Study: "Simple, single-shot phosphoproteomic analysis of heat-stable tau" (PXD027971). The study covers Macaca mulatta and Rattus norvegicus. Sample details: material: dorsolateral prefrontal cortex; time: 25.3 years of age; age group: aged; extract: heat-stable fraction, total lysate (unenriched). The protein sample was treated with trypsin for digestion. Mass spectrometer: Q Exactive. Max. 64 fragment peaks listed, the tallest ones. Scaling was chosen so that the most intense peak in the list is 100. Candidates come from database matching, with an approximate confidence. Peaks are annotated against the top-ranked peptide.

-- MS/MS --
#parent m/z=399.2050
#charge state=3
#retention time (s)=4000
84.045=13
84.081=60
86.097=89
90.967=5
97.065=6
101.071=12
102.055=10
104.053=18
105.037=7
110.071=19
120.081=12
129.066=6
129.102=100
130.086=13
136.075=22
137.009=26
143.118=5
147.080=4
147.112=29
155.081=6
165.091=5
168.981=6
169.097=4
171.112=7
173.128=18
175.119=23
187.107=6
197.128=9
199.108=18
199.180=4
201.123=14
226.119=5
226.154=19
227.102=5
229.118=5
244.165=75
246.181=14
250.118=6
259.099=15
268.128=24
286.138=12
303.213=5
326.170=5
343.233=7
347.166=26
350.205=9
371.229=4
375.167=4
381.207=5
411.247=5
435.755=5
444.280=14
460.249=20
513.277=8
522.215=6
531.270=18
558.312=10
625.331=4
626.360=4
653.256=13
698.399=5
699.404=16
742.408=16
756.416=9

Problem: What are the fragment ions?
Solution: y1+ 147.11, y2+ 244.17, y3+ 343.23, y4+ 444.28, b3+ 375.17, b5+ 653.26, y1-H2O+ 129.10, y1-NH3+ 130.09, y2-H2O+ 226.15, Imm-K-NH3 84.08, Imm-M 104.05, Imm-Y 136.08

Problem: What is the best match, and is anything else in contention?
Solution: MKDYDVTVPK
Certainty: 99%

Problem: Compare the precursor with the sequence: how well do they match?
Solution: -1.9 ppm, based on a calculated m/z of 399.2058.